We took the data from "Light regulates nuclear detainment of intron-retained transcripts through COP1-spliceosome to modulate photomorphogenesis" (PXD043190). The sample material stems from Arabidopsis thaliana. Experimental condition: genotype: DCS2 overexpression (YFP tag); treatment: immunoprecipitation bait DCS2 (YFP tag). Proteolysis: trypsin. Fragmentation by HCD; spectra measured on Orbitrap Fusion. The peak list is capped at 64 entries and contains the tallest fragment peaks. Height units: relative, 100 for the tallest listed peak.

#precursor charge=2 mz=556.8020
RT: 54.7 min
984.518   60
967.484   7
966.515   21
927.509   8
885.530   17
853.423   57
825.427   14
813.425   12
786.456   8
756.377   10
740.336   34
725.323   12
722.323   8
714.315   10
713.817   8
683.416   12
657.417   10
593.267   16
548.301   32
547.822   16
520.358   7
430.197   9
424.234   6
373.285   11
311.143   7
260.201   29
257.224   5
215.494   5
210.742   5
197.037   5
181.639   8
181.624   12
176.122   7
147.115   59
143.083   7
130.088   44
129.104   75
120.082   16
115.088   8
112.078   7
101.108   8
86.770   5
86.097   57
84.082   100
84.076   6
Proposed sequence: KGEDYFLIK, probability 99%
Modified residues: none; Elemental formula: C53H81N11O15; Calculated mass: 1111.5914 Da; Intensity explained: 77%; Source protein: Probable protein phosphatase 2C 5 (At1g09160, O80492); Position in protein: 44-52; Stretches of unproven order: G2-D4
Identified fragments: y1 at 147.115, y2 at 260.201, y3 at 373.285, y4 at 520.358, y5 at 683.416, y8 at 984.518, b4 at 430.197, b5 at 593.267, b6 at 740.336, b7 at 853.423, b8 at 966.515, y1-18 at 129.104, y1-17 at 130.088, y8-17 at 967.484, b6-18 at 722.323, a1 at 101.108, a7 at 825.427, prec-17(2+) at 548.301, YF internal at 311.143, imm. K-17 at 84.082, imm. L/I at 86.097, imm. F at 120.082